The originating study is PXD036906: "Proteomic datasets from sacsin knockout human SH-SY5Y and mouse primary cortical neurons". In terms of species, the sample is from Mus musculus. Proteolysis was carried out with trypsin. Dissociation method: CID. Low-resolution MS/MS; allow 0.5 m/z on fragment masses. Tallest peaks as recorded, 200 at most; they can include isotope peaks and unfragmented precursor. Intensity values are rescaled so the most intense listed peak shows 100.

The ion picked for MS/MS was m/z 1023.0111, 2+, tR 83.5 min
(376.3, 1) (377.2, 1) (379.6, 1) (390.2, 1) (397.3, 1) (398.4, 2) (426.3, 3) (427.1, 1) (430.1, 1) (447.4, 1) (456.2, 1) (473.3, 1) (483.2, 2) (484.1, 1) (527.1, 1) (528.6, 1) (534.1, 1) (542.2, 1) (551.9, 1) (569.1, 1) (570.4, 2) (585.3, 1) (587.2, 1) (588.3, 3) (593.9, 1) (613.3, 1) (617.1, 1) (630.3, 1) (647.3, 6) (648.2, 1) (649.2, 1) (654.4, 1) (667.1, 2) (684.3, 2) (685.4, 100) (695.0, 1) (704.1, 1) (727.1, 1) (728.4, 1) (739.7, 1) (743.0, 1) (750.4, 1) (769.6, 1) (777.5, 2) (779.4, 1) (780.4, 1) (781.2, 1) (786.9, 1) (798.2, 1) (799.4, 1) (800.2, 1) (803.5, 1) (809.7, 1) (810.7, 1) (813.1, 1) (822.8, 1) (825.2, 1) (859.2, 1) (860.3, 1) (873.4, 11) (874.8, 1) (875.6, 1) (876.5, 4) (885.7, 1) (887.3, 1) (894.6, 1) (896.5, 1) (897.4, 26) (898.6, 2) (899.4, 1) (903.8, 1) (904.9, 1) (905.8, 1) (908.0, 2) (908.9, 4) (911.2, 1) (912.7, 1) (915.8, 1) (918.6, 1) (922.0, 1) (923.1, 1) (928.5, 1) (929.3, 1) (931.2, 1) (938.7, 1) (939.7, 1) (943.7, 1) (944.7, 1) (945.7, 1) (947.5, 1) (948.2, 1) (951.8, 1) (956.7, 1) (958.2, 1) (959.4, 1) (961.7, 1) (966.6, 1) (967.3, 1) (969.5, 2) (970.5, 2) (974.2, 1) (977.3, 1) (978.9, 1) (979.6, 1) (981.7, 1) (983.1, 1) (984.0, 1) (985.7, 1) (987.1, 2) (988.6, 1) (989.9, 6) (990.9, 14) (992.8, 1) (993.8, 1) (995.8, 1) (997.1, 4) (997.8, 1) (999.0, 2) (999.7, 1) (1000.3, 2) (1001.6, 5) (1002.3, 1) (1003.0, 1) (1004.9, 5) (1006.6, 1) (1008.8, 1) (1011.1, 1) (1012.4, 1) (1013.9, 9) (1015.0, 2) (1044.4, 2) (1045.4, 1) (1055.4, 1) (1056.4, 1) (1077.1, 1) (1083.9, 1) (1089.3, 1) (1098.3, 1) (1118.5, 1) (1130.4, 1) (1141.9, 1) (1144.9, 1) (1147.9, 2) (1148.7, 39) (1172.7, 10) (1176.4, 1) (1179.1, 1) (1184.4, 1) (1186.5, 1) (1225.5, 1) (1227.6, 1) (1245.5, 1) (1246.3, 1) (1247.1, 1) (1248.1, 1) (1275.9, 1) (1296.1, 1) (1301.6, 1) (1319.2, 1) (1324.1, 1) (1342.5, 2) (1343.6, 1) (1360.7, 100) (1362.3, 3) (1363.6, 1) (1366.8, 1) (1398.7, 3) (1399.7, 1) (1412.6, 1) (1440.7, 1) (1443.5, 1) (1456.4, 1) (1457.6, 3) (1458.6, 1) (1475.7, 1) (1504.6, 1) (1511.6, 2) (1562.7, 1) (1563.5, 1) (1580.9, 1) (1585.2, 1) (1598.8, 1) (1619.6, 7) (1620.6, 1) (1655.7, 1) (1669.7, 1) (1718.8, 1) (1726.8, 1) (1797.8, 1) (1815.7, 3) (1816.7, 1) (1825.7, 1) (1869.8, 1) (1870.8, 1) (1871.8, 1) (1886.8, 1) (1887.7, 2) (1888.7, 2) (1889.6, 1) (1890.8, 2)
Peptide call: [TMT6plex]-PVGSDPDFQPELSGAGSR
Certainty: 0.99
Theoretical neutral mass: 2044.0064 Da | Backbone bonds with an ion: 8 of 17 | Organism: Mus musculus | Neutral mass: 2044.008 Da
Peak labels: 426.3 = b2; 427.1 = b2 13C; 483.2 = b3; 484.1 = b3 13C; 570.4 = b4; 647.3 = y7; 648.2 = y7 13C; 685.4 = b5; 873.4 = y9; 897.4 = b7; 1001.6 = y10; 1013.9 = precursor-H2O^2; 1148.7 = y11; 1172.7 = b9; 1360.7 = y13; 1398.7 = b11; 1399.7 = b11 13C; 1457.6 = y14-H2O; 1458.6 = y14-H2O 13C; 1619.6 = y16; 1620.6 = y16 13C